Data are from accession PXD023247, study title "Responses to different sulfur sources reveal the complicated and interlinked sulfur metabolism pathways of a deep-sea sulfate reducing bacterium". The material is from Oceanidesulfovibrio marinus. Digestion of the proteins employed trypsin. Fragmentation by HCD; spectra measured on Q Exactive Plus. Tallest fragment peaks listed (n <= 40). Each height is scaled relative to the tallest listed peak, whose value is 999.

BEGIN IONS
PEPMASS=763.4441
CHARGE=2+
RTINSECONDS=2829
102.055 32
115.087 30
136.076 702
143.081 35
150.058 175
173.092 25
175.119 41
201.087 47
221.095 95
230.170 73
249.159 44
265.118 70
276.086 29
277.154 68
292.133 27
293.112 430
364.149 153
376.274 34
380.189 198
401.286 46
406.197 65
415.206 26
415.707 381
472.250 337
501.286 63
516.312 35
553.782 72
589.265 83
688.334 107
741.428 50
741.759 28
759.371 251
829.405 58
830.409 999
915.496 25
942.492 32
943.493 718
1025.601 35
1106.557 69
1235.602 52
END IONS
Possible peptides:
* (tmt)-AAEPLIADDLLR (fairly confident)
Precursor error: +1.4 ppm
Bond coverage: 4 of 11
Residues whose order the peaks leave open: A1-E3, P4-D8
Peak labels: 102.055 -> imm(E); 175.119 -> y1+; 230.170 -> whole tag; 401.286 -> y3+; 501.286 -> b3+; 516.312 -> y4+; 1025.601 -> y9+
Further peaks fit a co-eluting peptide: (tmt)-DEDVAAIYEAAM, 2+, precursor 763.87. Ions: 150.058 -> y1+; 221.095 -> y2+; 292.133 -> y3+; 589.265 -> b3+; 688.334 -> b4+; 759.371 -> b5+; 830.409 -> b6+; 943.493 -> b7+; 1106.557 -> b8+; 1235.602 -> b9+